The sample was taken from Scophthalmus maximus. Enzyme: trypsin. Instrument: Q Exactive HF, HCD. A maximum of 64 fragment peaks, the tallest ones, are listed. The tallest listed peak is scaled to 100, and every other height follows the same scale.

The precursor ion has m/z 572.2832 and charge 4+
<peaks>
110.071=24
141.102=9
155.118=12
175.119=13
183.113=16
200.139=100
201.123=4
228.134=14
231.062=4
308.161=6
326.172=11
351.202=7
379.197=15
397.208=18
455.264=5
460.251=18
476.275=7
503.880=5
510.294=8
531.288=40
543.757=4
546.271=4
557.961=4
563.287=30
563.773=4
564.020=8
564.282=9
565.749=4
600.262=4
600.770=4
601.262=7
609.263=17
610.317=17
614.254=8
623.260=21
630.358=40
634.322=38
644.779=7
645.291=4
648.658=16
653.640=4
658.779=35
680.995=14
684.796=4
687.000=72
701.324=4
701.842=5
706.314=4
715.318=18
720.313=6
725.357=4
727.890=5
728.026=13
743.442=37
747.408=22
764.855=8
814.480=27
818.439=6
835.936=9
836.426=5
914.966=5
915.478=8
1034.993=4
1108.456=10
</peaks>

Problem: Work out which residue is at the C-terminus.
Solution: R = arginine.

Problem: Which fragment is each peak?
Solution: 110.07 = H immonium | 175.12 = y1 | 200.14 = a2 | 228.13 = b2 | 231.06 = internal DD | 460.25 = y4 | 476.28 = y9^2 | 531.29 = y5 | 610.32 = y17^3 | 630.36 = y6 | 648.66 = y18^3 | 687.00 = y19^3 | 727.89 = y13^2 | 743.44 = y7 | 814.48 = y8 | 835.94 = y15^2 | 914.97 = y17^2

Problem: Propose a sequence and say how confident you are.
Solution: NIDDGTTDRPYSHALVAGIDR
Posterior probability: 99%

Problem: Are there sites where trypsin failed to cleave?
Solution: Missed sites: 0.

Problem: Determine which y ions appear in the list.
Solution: y1, y4, y5, y6, y7, y8, y9, y13, y15, y17, y18 and y19.

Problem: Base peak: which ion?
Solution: m/z 200.139 corresponds to a2, i.e. the first 2 residues (NI), charge 1+, minus CO.

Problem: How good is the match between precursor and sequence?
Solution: Against the calculated m/z of 572.2832, the error is 0.0 ppm.